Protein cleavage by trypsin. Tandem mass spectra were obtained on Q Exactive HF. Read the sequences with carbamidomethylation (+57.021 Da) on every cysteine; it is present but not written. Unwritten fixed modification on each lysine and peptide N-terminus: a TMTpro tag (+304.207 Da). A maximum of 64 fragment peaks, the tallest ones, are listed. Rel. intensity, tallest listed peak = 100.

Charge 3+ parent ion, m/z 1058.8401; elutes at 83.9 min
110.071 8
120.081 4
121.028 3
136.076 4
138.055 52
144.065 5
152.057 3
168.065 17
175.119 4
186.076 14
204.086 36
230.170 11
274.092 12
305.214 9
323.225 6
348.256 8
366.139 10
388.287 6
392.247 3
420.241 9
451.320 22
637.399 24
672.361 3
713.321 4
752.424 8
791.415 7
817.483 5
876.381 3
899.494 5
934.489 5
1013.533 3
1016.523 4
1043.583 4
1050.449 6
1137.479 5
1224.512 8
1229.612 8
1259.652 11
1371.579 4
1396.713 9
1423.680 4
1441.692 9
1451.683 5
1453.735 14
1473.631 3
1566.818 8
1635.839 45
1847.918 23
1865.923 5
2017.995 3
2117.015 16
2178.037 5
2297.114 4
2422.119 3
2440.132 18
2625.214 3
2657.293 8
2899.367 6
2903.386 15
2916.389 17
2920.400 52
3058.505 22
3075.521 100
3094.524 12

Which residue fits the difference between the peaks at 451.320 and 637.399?
The step is 186.079; tryptophan (W) has residue mass 186.079 and matches it.

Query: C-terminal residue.
Lysine, written K.

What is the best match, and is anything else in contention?
1. DIQRPESEHGLS[+79.9663]PDSENFDWK, 0.99

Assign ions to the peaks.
{"y1": 451.32, "y2": 637.40, "y3": 752.42, "y4": 899.49, "y5": 1013.53, "y7": 1229.61, "y9": 1441.69, "b1": 420.24, "b4": 817.48, "b6": 1043.58, "b8": 1259.65, "b9": 1396.71, "b10": 1453.74, "b11": 1566.82, "y9-H2O": 1423.68, "y20-H3PO4": 2657.29, "b12-H3PO4": 1635.84, "b14-H3PO4": 1847.92, "b17-H3PO4": 2178.04, "b19-H3PO4": 2440.13, "a1": 392.25, "immonium H": 110.07, "immonium F": 120.08, "intact tag": 305.21}